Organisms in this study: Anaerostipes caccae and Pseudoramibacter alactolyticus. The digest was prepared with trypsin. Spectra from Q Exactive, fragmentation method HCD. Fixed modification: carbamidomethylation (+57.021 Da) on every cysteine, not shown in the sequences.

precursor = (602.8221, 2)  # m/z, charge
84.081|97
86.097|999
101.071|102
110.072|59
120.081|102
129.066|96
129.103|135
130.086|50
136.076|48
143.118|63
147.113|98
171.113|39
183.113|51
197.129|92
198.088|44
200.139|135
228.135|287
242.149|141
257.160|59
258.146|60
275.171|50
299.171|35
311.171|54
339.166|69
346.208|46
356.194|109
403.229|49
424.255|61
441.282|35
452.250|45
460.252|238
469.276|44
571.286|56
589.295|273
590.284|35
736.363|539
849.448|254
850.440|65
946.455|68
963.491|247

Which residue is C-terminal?
K, lysine.

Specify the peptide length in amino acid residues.
Length: 12 residues.

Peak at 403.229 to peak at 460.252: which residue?
The gap equals 57.023 and corresponds to glycine (G), which has a residue mass of 57.021.

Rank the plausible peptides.
GALNLFEGGAQK
Estimated probability: 99%

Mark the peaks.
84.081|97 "imm K-NH3"
86.097|999 "imm L/I"
101.071|102 "a2+"
110.072|59 "?"
120.081|102 "imm F"
129.066|96 "b2+"
129.103|135 "y1-H2O+"
130.086|50 "y1-NH3+"
136.076|48 "?"
143.118|63 "?"
147.113|98 "y1+"
171.113|39 "?"
183.113|51 "?"
197.129|92 "?"
198.088|44 "?"
200.139|135 "int. LN-CO"
228.135|287 "int. LN"
242.149|141 "b3+"
257.160|59 "y2-H2O+"
258.146|60 "y2-NH3+"
275.171|50 "y2+"
299.171|35 "int. ALN"
311.171|54 "?"
339.166|69 "b4-NH3+"
346.208|46 "y3+"
356.194|109 "b4+"
403.229|49 "y4+"
424.255|61 "?"
441.282|35 "a5+"
452.250|45 "b5-NH3+"
460.252|238 "y5+"
469.276|44 "b5+"
571.286|56 "y6-H2O+"
589.295|273 "y6+"
590.284|35 "?"
736.363|539 "y7+"
849.448|254 "y8+"
850.440|65 "?"
946.455|68 "y9-NH3+"
963.491|247 "y9+"